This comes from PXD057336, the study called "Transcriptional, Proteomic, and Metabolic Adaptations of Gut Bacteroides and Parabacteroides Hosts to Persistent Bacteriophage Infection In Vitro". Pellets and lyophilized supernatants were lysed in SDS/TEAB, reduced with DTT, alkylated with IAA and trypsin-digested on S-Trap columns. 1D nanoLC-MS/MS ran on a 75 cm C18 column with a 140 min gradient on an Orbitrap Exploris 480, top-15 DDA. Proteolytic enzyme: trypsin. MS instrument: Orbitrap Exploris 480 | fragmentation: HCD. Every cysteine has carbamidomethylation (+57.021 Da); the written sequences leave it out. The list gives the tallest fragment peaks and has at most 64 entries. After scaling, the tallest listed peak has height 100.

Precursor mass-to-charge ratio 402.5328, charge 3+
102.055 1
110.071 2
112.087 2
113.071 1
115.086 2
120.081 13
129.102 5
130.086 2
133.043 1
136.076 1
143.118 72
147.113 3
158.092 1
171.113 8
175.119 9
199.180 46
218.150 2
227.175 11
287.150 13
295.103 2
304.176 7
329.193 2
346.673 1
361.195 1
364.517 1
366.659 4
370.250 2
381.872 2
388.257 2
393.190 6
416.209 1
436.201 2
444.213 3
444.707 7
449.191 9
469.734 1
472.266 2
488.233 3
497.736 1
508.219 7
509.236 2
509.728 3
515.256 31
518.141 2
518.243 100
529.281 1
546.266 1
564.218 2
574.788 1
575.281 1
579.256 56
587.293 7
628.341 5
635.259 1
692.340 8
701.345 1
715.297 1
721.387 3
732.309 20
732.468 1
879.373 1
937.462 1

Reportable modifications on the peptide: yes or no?
Nope.

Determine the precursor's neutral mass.
It comes to 1204.577 Da, via (m/z − 1.00728) × 3.

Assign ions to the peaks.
{"175.12": "y(1)", "449.19": "y(3)", "564.22": "y(4)", "635.26": "y(5)", "732.31": "y(6)", "366.66": "y(6)++", "444.71": "y(7)++", "518.24": "y(8)++", "574.79": "y(9)++", "171.11": "b(2)", "158.09": "y(1)-NH3", "509.24": "y(8)-H2O++", "509.73": "y(8)-NH3++", "143.12": "a(2)", "304.18": "internal FR", "472.27": "internal FRPA", "112.09": "imm. R-NH3", "120.08": "imm. F", "133.04": "imm. C(cam)"}

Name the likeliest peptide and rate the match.
GIFRPADNCR - high
Probable co-eluting peptide: LIADAM(+15.99)R [z=2] - b(2) 227.18, y(3) 393.19, y(4) 508.22, y(5) 579.26, y(6) 692.34